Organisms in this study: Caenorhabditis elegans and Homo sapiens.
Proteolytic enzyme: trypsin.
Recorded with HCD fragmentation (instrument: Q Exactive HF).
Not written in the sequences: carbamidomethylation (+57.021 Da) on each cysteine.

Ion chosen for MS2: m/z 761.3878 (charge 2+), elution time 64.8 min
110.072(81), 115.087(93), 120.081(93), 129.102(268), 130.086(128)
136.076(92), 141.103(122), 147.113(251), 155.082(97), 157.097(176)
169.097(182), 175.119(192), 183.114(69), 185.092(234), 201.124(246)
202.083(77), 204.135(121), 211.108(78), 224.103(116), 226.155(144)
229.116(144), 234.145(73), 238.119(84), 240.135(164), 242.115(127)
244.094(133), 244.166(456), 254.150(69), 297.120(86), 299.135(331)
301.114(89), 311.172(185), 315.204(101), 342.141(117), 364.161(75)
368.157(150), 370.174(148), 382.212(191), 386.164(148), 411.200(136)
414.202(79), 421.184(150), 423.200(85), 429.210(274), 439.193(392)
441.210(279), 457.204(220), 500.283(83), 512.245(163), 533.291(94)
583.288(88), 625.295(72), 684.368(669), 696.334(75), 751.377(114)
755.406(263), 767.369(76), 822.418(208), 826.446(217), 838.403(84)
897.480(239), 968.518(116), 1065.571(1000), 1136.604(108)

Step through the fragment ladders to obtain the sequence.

The precursor has m/z 761.3878 and charge 2+, which gives a neutral mass of 1520.761 Da.

y ladder, read from the C-terminal end, beginning with water plus a proton (19.018):
y1 147.113: +128.095 = K
y2 244.166: +97.053 = P
y3 315.204: +71.038 = A
y(n) 500.283: +185.079 = a mass that would fit A + N, or G + Q
y(n) 684.368: +184.085 = a mass that would fit P + S
y(n) 755.406: +71.038 = A
y(n) 826.446: +71.040 = A
y(n) 897.480: +71.034 = A
y(n) 968.518: +71.038 = A
y(n) 1065.571: +97.053 = P
y(n) 1136.604: +71.033 = A
Beyond the last y ion, up to the whole peptide (MH+): 385.16 = a stretch of undetermined residues

b series | from N-terminus | start H+ (1.007):
b2 185.092: +184.085 = a mass that would fit P + S
b3 242.115: +57.023 = G
b4 299.135: +57.020 = G
b5 386.164: +87.029 = S
b6 457.204: +71.040 = A
b8 625.295: +168.091 = a mass that would fit A + P
b9 696.334: +71.039 = A
b10 767.369: +71.035 = A
b11 838.403: +71.034 = A

Sequence with mass gaps: (184.085 Da)GGSAPAAAA(184.085 Da)(185.079 Da)APK.

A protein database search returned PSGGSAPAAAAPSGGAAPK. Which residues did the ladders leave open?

Gap 184.085 -> PS (184.085)
Gap 184.085 -> PS (184.085)
Gap 185.079 -> GGA (185.080)
Whole peptide: calculated 1520.758 Da, measured 1520.761.

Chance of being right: 99%
Fragment ions: {"y1-H2O": 129.102, "y1-NH3": 130.086, "internal-AP-CO": 141.103, "y1": 147.113, "a2": 157.097, "internal-AP": 169.097, "b2": 185.092, "internal-SGG": 202.083, "b3-H2O": 224.103, "y2-H2O": 226.155, "internal-APA": 240.135, "b3": 242.115, "y2": 244.166, "b4": 299.135, "internal-APAA": 311.172, "y3": 315.204, "b5-H2O": 368.157, "internal-PSGGA": 370.174, "internal-PAAAA": 382.212, "b5": 386.164, "a6": 429.210, "b6-H2O": 439.193, "internal-PSGGAA": 441.210, "b6": 457.204, "y6": 500.283, "y13++": 533.291, "b8": 625.295, "y8": 684.368, "b9": 696.334, "y9": 755.406, "b10": 767.369, "y10": 826.446, "b11": 838.403, "y11": 897.480, "y12": 968.518, "y13": 1065.571, "y14": 1136.604}